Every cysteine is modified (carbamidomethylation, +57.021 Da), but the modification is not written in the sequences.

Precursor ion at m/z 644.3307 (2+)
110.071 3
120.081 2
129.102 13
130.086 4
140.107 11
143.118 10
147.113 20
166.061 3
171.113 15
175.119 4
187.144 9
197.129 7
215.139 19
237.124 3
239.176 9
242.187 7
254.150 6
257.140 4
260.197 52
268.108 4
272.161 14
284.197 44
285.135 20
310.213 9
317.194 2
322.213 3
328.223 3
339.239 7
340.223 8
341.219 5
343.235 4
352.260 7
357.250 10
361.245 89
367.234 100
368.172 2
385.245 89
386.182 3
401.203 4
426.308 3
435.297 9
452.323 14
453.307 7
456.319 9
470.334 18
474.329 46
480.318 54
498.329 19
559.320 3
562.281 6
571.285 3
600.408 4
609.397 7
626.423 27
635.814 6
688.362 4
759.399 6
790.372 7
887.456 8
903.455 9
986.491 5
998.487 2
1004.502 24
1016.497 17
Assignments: 175.119 y1 +R, 317.194 y3 +AA, 559.320 y5 +LE, 688.362 y6 +E, 759.399 y7 +A, 887.456 y8 +Q, 1016.497 y9 +E, 272.161 b2 +SK[+56.0262], 401.203 b3 +E, 998.487 y9-H2O, 254.150 b2-H2O, 635.814 precursor-NH3(2+)
Peptide matches:
- SK[+56.0262]EQAELEAAR: 35%

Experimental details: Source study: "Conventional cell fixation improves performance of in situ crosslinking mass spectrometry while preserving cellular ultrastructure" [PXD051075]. Species listed for the study: Escherichia coli and Homo sapiens. Experimental condition: strain: A549; material: cells; treatment: no fixation; dose: 1 mM labeling reagent; time: 30 min labeling; medium: Ham's F-12K with 10% FBS. The proteins underwent trypsin digestion. The spectra come from Orbitrap Eclipse, and fragmentation was by HCD.